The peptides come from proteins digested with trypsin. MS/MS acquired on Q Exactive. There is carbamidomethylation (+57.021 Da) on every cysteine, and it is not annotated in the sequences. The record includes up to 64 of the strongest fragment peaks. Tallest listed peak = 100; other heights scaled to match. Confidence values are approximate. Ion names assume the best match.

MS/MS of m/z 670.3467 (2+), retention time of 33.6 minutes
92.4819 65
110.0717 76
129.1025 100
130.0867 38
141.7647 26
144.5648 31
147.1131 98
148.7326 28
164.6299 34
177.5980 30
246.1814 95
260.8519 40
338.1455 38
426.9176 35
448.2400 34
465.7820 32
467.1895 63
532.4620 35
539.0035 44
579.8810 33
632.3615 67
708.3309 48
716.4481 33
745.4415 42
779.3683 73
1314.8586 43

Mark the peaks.
147.1131 y1 +K | 246.1814 y2 +V | 448.2400 y4 +SD | 632.3615 y6 +AI | 745.4415 y7 +L | 338.1455 b3 +EAH | 467.1895 b4 +E | 708.3309 b6 +QL | 779.3683 b7 +A | 129.1025 y1-H2O | 130.0867 y1-NH3 | 110.0717 Imm-H

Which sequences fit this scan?
* EAHEQLAISDVK (0.99)

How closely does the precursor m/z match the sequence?
That is an error of +0.7 ppm, since the calculated m/z is 670.3462.